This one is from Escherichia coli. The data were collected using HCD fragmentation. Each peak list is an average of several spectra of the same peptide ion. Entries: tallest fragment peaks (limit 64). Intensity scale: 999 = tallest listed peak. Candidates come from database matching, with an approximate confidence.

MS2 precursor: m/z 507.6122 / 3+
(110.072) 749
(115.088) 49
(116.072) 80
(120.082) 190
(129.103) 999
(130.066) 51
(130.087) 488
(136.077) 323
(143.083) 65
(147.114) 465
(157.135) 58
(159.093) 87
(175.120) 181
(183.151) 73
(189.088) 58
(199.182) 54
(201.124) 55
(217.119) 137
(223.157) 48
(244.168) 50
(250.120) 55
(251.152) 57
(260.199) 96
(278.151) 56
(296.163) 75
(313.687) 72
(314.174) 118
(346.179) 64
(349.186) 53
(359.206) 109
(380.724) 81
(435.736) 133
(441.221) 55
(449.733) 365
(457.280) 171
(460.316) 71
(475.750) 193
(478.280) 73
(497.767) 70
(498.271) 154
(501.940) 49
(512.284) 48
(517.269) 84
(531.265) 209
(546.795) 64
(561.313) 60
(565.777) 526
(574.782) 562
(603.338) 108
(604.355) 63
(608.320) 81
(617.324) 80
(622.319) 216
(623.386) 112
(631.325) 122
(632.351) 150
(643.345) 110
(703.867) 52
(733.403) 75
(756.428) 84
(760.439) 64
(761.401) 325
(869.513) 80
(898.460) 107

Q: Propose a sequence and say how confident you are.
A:
  YRIQAEHYSLLK (secure, 99%)

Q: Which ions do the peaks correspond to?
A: imm H at 110.072, y1-H2O+ at 129.103, y1-NH3+ at 130.087, imm Y at 136.077, y1+ at 147.114, int(SL) at 201.124, y2+ at 260.199, y6++ at 380.724, b7-NH3++ at 441.221, b7++ at 449.733, y4+ at 460.316, precursor-NH3+++ at 501.940, b8++ at 531.265, b4+ at 561.313, b9-H2O++ at 565.777, b9++ at 574.782, a5+ at 604.355, b10-H2O++ at 622.319, y5+ at 623.386, b10++ at 631.325, b5+ at 632.351, a6+ at 733.403, y6+ at 760.439, b6+ at 761.401, b7+ at 898.460

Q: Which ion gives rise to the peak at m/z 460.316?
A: Peak m/z 460.316 -> y4+: the last 4 residues (SLLK), charge 1+.

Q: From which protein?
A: Transcriptional regulatory protein DcuR (dcuR, P0AD01), residues 224 to 235.

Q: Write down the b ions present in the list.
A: b4, b5, b6, b7, b8, b9 and b10.